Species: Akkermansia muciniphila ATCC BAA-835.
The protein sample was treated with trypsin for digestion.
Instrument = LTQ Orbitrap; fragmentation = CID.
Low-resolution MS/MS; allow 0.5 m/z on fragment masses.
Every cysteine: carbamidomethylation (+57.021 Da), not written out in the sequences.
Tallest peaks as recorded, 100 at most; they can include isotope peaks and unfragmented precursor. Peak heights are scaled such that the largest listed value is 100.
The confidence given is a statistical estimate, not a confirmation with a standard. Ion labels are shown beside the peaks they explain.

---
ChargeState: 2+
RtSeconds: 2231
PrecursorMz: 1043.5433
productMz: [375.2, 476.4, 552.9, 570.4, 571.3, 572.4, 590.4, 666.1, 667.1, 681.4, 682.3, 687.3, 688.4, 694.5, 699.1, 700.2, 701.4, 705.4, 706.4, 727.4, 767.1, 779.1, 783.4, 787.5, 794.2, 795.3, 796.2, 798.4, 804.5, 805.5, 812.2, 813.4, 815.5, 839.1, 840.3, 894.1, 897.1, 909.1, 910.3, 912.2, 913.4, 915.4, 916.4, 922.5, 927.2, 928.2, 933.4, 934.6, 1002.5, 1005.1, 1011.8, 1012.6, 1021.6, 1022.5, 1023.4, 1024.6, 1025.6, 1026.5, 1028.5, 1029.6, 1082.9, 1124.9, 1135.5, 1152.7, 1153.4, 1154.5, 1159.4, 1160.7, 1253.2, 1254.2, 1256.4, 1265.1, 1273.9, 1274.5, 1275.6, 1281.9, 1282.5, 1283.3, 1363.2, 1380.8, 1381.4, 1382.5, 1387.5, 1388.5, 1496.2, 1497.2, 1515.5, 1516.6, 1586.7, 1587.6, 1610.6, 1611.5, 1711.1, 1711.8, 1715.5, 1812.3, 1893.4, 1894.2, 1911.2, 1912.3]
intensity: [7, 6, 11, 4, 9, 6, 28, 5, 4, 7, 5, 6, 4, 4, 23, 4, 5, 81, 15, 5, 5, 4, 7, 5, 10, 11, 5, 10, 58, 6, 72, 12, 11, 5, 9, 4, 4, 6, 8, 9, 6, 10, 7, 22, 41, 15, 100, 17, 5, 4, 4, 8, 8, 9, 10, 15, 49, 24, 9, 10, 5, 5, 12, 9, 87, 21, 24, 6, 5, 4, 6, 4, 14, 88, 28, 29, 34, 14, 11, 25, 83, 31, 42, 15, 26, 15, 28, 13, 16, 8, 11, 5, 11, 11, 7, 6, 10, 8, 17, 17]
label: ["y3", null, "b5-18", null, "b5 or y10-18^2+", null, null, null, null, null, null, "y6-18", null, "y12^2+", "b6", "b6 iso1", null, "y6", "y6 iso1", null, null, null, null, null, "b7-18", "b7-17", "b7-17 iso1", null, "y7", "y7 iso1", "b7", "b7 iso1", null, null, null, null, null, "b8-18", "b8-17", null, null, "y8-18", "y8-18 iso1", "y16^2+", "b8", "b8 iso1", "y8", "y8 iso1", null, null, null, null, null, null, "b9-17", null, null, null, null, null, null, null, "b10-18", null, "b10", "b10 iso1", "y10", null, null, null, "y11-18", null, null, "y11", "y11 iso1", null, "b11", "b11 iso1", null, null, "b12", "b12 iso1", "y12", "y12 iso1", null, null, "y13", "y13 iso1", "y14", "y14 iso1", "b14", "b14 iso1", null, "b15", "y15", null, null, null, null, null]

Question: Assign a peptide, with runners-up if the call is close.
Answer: LEQEAQIDILEVDNTTVR
How sure: firm
Other contenders: none found

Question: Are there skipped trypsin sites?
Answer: Zero missed sites.